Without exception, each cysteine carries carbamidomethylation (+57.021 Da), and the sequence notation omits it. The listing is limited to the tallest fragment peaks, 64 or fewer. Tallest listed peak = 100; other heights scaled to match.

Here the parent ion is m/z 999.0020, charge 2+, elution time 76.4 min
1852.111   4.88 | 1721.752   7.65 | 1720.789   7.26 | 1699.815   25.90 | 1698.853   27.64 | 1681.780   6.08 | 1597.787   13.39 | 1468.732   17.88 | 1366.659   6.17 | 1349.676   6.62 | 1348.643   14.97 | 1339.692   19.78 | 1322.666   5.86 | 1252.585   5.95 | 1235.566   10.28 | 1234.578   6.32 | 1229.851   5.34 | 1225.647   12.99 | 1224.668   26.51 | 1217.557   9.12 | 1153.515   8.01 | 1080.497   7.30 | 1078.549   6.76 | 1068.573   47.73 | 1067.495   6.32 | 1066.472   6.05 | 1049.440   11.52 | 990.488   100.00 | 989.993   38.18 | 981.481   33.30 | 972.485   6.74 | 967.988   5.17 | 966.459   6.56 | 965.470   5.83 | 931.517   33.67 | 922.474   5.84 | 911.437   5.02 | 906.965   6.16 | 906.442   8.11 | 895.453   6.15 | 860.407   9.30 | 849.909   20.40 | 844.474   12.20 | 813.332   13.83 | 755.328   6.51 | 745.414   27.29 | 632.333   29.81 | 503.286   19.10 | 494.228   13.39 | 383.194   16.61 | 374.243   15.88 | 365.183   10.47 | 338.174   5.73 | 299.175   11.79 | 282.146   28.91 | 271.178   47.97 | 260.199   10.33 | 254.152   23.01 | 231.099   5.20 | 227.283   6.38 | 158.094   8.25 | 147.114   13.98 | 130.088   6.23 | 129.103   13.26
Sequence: no peptide assigned
Observed mass: 1995.989 Da

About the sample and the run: The sample was prepared from Homo sapiens. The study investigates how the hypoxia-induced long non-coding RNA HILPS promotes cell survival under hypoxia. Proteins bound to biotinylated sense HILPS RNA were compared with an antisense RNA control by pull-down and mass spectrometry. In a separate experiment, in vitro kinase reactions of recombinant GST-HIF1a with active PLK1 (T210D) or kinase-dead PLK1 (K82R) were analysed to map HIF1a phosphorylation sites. Experimental condition: material: RNA pull-down eluate; treatment: bait: biotinylated sense HILPS RNA. The proteins were cleaved with trypsin. The spectra come from Q Exactive, and fragmentation was by HCD.